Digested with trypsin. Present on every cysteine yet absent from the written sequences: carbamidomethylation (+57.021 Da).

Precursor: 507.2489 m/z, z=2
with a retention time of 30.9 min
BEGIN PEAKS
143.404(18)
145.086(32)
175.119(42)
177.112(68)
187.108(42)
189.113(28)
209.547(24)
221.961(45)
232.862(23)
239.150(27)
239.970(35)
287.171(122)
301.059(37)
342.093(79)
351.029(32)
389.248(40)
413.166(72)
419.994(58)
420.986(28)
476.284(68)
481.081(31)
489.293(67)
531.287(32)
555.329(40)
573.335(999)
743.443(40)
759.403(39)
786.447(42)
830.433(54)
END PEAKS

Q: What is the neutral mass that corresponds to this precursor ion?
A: 1012.483 Da, found by subtracting 1.00728 from the m/z and multiplying the difference by 2.

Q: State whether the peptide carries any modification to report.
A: Yes, cyclisation to pyroglutamate on the N-terminus.

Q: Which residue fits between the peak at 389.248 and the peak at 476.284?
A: The gap comes to 87.036. The residue that fits is serine (S), residue mass 87.032.

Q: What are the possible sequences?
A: (pyro)-QDDVPSTLR
How sure: very high

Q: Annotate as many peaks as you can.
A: 175.119: y(1), 389.248: y(3), 476.284: y(4), 573.335: y(5), 287.171: y(5)^2+, 342.093: b(3), 555.329: y(5)-18

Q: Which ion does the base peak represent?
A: Peak m/z 573.335 -> y(5): the last 5 residues (PSTLR), charge 1+.

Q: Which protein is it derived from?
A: Coiled-coil protein (C24_LOCUS10909, A0A5S9X7I1), residues 32 to 40 (not unique: other genes encoding it, 1).